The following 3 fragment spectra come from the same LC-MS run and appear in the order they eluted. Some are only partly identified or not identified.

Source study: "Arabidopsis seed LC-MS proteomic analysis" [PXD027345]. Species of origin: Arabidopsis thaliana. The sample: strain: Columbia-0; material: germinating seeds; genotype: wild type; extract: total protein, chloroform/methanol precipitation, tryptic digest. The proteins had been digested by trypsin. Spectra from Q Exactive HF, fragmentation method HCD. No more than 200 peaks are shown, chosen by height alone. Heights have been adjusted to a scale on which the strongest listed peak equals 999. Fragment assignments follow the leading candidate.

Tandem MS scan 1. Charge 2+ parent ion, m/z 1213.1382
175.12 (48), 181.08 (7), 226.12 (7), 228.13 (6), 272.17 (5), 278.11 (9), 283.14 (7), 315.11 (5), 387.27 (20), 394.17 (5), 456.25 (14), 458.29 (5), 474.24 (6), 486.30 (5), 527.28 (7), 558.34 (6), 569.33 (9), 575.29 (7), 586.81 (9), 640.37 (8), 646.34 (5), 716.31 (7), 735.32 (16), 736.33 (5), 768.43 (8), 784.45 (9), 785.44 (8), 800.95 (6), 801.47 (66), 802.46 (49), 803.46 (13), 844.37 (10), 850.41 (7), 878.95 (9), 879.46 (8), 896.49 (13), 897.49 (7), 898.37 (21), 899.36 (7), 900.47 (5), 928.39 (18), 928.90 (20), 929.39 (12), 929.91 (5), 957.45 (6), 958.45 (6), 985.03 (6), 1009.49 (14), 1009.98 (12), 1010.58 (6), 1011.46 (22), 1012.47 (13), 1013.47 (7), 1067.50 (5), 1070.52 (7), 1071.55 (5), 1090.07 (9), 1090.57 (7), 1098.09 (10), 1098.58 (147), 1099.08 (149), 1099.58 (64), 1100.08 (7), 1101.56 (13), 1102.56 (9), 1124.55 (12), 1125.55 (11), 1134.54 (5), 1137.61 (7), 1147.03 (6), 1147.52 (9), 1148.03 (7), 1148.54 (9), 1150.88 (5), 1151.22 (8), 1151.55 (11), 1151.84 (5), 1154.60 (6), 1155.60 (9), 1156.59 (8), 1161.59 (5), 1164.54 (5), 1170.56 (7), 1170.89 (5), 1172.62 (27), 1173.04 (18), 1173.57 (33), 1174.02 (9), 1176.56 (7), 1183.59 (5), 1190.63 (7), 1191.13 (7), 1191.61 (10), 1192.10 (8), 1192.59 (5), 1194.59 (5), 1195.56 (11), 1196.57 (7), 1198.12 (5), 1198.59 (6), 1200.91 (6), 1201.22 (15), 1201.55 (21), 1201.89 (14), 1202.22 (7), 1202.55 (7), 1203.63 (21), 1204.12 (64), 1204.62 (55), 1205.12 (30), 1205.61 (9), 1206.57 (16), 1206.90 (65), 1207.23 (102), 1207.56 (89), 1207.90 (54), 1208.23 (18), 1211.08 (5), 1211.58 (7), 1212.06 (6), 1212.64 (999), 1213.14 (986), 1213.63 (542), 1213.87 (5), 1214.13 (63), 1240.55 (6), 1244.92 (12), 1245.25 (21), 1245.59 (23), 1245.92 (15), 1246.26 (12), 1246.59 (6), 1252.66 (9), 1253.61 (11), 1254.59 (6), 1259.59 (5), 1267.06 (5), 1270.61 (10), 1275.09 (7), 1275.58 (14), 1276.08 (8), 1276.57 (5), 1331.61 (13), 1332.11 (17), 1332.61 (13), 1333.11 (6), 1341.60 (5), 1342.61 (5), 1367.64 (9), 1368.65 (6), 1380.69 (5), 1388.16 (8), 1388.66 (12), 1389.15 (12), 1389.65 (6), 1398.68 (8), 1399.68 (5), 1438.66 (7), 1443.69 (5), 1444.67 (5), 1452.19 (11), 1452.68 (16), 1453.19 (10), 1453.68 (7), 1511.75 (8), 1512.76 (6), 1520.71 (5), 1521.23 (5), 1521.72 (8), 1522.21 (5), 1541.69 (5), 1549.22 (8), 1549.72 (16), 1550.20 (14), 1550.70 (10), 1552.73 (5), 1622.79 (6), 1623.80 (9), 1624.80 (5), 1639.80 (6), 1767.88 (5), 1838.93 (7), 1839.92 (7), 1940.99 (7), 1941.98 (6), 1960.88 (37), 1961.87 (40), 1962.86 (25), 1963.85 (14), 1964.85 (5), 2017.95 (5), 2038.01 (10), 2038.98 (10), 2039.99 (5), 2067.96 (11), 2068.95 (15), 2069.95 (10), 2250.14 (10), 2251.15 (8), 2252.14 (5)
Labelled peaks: y1 (175.12), y3 (387.27), y5 (558.34), y7 (801.47), y10 (1172.62), y10^2 (586.81), y17^2 (985.03), y19^2 (1098.58), b4 (456.25), b5 (569.33), b6 (640.37), b7 (768.43), b8 (896.49), b11 (1252.66), b14 (1623.80), b18 (2038.01), b20 (2250.14), y7-17 (784.45), y10-18 (1154.60), y10-17 (1155.60), y11-17 (1270.61), y12-17 (1398.68), y13-17 (1511.75), y14-17 (1639.80), y15-17 (1767.88), y16-17 (1838.93), y19-17^2 (1090.07), parent-18^2 (1203.63), parent-17^2 (1204.12), parent^2 (1212.64), b8 iso1 (897.49), y19-17^2 iso1 (1090.57), y19^2 iso1 (1099.08), y19^2 iso2 (1099.58), y19^2 iso3 (1100.08), parent-17^2 iso1 (1204.62), parent-17^2 iso2 (1205.12), parent-17^2 iso3 (1205.61), parent^2 iso1 (1213.14), parent^2 iso2 (1213.63), parent^2 iso3 (1214.13), y12-17 iso1 (1399.68), y13-17 iso1 (1512.76), b14 iso1 (1624.80), y16-17 iso1 (1839.92), b20 iso1 (2251.15)
Best hit: IDVQLAQQLQN(+0.98)QQDSRGNIVR as its M+1 isotope
Reliability: fairly confident
Could also be: none
Matched intensity: 67%

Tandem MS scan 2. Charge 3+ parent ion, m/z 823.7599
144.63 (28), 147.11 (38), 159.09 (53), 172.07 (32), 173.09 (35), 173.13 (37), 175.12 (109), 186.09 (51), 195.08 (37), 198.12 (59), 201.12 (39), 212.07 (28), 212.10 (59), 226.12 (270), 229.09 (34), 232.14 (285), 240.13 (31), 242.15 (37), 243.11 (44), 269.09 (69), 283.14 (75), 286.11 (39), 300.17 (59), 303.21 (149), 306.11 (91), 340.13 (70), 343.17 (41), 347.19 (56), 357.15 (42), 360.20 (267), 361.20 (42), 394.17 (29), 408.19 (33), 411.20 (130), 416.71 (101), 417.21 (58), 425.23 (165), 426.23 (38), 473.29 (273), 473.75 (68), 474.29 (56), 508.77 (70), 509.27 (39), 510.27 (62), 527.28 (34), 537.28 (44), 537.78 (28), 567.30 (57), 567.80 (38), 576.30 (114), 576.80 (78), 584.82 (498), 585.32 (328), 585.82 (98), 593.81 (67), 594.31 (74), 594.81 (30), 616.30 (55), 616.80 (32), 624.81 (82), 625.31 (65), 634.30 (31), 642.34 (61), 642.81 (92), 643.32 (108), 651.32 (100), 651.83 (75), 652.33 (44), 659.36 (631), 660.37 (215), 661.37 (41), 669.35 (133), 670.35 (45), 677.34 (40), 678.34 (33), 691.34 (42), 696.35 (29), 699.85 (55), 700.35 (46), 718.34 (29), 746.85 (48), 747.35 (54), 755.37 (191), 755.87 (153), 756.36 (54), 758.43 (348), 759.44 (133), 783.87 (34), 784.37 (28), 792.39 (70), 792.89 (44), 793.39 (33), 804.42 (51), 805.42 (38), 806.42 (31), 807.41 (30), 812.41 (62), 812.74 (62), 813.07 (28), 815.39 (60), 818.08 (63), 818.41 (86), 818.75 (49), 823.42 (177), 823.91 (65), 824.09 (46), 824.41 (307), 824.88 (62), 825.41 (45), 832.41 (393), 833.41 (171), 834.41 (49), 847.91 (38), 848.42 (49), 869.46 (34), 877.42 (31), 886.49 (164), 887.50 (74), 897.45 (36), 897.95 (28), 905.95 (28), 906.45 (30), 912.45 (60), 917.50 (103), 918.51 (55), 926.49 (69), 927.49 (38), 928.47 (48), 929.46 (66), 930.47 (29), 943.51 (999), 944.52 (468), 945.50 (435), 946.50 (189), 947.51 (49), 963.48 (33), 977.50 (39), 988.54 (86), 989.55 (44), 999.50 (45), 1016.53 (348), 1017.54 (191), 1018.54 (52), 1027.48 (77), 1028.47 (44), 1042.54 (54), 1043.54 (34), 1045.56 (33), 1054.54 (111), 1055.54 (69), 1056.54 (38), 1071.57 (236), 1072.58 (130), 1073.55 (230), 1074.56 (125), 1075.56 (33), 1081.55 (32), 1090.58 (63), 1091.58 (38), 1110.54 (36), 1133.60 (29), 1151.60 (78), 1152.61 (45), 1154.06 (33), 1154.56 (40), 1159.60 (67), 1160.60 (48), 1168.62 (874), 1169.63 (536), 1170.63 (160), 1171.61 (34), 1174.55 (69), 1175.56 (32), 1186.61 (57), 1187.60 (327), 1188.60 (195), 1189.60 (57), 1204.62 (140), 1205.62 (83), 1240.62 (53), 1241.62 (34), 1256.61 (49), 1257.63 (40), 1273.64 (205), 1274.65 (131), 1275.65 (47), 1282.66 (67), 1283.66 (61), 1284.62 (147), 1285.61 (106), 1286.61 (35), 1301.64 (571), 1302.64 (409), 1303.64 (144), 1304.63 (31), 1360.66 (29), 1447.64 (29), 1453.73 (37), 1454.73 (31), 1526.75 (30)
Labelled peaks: y1 (175.12), y2 (232.14), y3 (360.20), y5 (659.36), y6 (758.43), y7 (886.49), y8 (943.51), y9 (1071.57), y10 (1168.62), y10^2 (584.82), y11 (1282.66), y13 (1453.73), b1 (172.07), b3 (425.23), b5 (669.35), b6 (832.41), b6^2 (416.71), b7 (945.50), b8 (1016.53), b8^2 (508.77), b9 (1073.55), b9^2 (537.28), b10 (1187.60), b10^2 (594.31), b11 (1301.64), b11^2 (651.32), b12^2 (699.85), b13 (1526.75), b14^2 (792.39), b16^2 (905.95), y3-17 (343.17), y5-17 (642.34), y7-17 (869.46), y8-17 (926.49), y9-17 (1054.54), y10-17 (1151.60), y10-17^2 (576.30), b6-17 (815.39), b7-17 (928.47), b8-17 (999.50), b11-17 (1284.62), b11-17^2 (642.81), b12-17^2 (691.34), b13-17^2 (755.37), b14-17^2 (783.87), b15-17^2 (847.91), b16-17^2 (897.45), a6 (804.42), a7 (917.50), a8 (988.54), a9 (1045.56), a10 (1159.60), a11 (1273.64), parent-17^3 (818.08), int(QG) (186.09), int(PQ-28) (198.12), int(NP) (212.10), int(PQ) (226.12), int(NN) (229.09), int(LQ) (242.15), int(AGN) (243.11), int(PQG) (283.14), int(GNN) (286.11), int(AGNN) (357.15), int(PFY) (408.19), int(PQGQ) (411.20), int(PQGQV) (510.27), int(PQGQVW) (696.35), Imm-W (159.09), y3 iso1 (361.20), b6^2 iso1 (417.21), b3 iso1 (426.23), b8^2 iso1 (509.27), b9^2 iso1 (537.78), y10-17^2 iso1 (576.80), y10^2 iso1 (585.32), y10^2 iso2 (585.82), b10^2 iso1 (594.81), b11^2 iso1 (651.83), b11^2 iso2 (652.33), y5 iso1 (660.37), y5 iso2 (661.37), b5 iso1 (670.35), b12^2 iso1 (700.35), b13-17^2 iso1 (755.87), b13-17^2 iso2 (756.36), y6 iso1 (759.44), b14-17^2 iso1 (784.37), b14^2 iso1 (792.89), b14^2 iso2 (793.39), a6 iso1 (805.42), parent-17^3 iso1 (818.41), parent-17^3 iso2 (818.75), b6 iso1 (833.41), b6 iso2 (834.41), y7 iso1 (887.50), b16-17^2 iso1 (897.95), b16^2 iso1 (906.45), a7 iso1 (918.51), y8-17 iso1 (927.49), y8 iso1 (944.52), b7 iso1 (946.50), b7 iso2 (947.51), a8 iso1 (989.55), b8 iso1 (1017.54), b8 iso2 (1018.54), y9-17 iso1 (1055.54), y9 iso1 (1072.58), b9 iso1 (1074.56), b9 iso2 (1075.56), y10-17 iso1 (1152.61), a10 iso1 (1160.60), y10 iso1 (1169.63), y10 iso2 (1170.63), b10 iso1 (1188.60), b10 iso2 (1189.60), a11 iso1 (1274.65), a11 iso2 (1275.65), y11 iso1 (1283.66), b11-17 iso1 (1285.61), b11-17 iso2 (1286.61), b11 iso1 (1302.64), b11 iso2 (1303.64), y13 iso1 (1454.73)
Best hit: (+57.02)-NPRPFYLAGNNPQGQVWLQGR
Reliability: tentative
Could also be: none

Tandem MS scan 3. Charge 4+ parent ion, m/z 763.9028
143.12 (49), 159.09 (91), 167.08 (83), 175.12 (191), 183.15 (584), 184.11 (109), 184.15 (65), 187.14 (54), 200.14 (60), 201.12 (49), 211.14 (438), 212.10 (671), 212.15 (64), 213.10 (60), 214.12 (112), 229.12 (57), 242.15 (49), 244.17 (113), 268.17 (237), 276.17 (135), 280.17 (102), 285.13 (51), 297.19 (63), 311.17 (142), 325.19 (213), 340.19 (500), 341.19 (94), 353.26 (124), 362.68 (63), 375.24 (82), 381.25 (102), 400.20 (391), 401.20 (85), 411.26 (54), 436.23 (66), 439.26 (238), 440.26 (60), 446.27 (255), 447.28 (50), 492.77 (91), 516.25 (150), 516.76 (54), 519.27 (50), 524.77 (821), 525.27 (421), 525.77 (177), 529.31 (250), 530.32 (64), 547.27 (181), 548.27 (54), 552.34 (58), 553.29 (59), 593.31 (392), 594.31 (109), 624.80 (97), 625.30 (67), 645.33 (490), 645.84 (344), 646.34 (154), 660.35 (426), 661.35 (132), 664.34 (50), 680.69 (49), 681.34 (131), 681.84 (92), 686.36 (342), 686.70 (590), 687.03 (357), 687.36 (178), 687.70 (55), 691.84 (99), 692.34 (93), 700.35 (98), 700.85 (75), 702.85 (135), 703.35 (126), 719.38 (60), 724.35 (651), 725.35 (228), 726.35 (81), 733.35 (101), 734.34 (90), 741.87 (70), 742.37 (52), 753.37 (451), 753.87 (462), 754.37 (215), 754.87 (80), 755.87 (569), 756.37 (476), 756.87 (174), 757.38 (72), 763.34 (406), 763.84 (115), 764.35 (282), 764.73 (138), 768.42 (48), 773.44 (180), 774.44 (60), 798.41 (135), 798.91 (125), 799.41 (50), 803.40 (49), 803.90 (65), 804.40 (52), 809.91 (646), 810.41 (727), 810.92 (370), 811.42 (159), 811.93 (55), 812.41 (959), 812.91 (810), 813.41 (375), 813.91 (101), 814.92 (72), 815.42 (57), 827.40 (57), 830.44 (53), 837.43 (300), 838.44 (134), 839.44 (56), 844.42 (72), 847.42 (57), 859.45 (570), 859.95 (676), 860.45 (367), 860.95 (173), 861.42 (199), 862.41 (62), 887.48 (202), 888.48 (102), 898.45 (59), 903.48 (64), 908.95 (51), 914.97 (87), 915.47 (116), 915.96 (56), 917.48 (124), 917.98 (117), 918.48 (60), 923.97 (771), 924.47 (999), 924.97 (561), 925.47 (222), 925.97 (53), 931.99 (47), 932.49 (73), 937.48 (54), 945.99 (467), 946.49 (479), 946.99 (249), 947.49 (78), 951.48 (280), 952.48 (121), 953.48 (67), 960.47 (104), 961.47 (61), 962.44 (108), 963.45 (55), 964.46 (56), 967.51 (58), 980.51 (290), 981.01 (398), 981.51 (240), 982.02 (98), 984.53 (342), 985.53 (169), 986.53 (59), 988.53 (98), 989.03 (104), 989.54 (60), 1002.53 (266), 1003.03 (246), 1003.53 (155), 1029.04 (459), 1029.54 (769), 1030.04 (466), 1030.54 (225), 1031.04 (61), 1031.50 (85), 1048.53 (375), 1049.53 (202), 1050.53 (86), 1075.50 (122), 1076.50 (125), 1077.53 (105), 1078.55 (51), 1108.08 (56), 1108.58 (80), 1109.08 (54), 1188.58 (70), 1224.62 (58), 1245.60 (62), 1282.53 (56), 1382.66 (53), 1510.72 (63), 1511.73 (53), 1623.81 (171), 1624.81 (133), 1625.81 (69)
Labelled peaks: y1 (175.12), y2 (276.17), y3 (375.24), y4 (446.27), y5 (593.31), y6 (724.35), y6^2 (362.68), y7 (837.43), y8 (951.48), y9 (1048.53), y9^2 (524.77), b3 (400.20), b4 (547.27), b5 (733.35), b7 (960.47), b8 (1075.50), b9 (1188.58), b10 (1245.60), b11 (1382.66), b11^2 (691.84), b12 (1510.72), b12^2 (755.87), b13 (1623.81), b13^2 (812.41), b15^2 (917.48), b16^2 (945.99), b17^2 (1002.53), b19^2 (1108.08), y5-64 (529.31), y6-64 (660.35), y7-64 (773.44), y8-64 (887.48), y9-64 (984.53), y9-17 (1031.50), y9-64^2 (492.77), y9-17^2 (516.25), b13-18^2 (803.40), b15-17^2 (908.95), a4 (519.27), int(PIG) (268.17), int(LPN) (325.19), int(LPIG) (381.25), int(LGHQ) (436.23), Imm-W (159.09), b3 iso1 (401.20), y4 iso1 (447.28), y9-17^2 iso1 (516.76), y9^2 iso1 (525.27), y9^2 iso2 (525.77), y5-64 iso1 (530.32), b4 iso1 (548.27), y5 iso1 (594.31), y6-64 iso1 (661.35), b11^2 iso1 (692.34), y6 iso1 (725.35), b12^2 iso1 (756.37), b12^2 iso2 (756.87), y7-64 iso1 (774.44), b13-18^2 iso1 (803.90), b13-18^2 iso2 (804.40), b13^2 iso1 (812.91), b13^2 iso2 (813.41), b13^2 iso3 (813.91), y7 iso1 (838.44), y7 iso2 (839.44), y8-64 iso1 (888.48), b15^2 iso1 (917.98), b15^2 iso2 (918.48), b16^2 iso1 (946.49), b16^2 iso2 (946.99), b16^2 iso3 (947.49), y8 iso1 (952.48), y8 iso2 (953.48), b7 iso1 (961.47), y9-64 iso1 (985.53), y9-64 iso2 (986.53), b17^2 iso1 (1003.03), b17^2 iso2 (1003.53), y9 iso1 (1049.53), y9 iso2 (1050.53), b8 iso1 (1076.50), b19^2 iso1 (1108.58), b19^2 iso2 (1109.08), b12 iso1 (1511.73), b13 iso1 (1624.81), b13 iso2 (1625.81)
Best hit: VYHFWQVDLGHQLPIGLPNIMM(+15.99)AVTR as its M+1 isotope
Reliability: fairly confident
Could also be: none
Matched intensity: 43%
Protein's organism: Arabidopsis thaliana